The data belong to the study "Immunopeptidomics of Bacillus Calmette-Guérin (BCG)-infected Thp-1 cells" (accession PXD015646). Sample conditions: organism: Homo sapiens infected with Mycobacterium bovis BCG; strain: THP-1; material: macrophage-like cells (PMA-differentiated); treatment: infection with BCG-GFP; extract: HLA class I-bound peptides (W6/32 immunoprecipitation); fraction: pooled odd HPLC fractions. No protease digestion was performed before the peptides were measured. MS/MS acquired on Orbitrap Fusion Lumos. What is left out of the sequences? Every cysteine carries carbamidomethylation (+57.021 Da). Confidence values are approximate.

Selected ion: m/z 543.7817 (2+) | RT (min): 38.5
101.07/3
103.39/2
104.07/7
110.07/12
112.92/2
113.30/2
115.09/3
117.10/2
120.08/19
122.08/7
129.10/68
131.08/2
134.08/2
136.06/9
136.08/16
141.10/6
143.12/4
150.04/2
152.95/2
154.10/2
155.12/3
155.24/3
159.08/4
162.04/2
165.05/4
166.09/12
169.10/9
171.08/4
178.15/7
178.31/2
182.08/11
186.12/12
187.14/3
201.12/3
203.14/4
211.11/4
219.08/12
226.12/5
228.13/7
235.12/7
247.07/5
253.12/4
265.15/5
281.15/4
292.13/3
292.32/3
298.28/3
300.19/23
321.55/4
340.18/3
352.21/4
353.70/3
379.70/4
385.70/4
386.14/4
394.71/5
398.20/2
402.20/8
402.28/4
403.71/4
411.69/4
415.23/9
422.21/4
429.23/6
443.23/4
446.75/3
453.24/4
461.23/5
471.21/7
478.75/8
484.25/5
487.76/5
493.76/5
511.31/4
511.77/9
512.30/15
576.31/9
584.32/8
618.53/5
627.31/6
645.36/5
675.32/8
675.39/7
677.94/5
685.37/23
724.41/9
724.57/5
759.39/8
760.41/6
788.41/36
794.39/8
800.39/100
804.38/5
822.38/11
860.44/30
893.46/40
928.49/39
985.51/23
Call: TGKDTFRVY
Assignment confidence: secure
Could also be: none in contention
PTMs: none | Chemical formula: C49H75N13O15 | Calculated mass: 1085.5506 Da | Bonds covered: 7 of 8 | Protein match: Protein phosphatase methylesterase 1 (PPME1, Q9Y570) | Order not fixed by the main ion series: F6-R7
Peak assignments: 800.39 (y6); 928.49 (y7); 788.41 (b7-H2O); 685.37 (y5); 985.51 (y8); 120.08 (immonium F); 136.08 (immonium Y); 182.08 (y1); 402.20 (b4); 584.32 (y4); 394.71 (b7-H2O^2); 484.25 (y8-H2O^2); 403.71 (b7^2); 281.15 (y2); 453.24 (b8^2); 159.08 (b2); 131.08 (a2)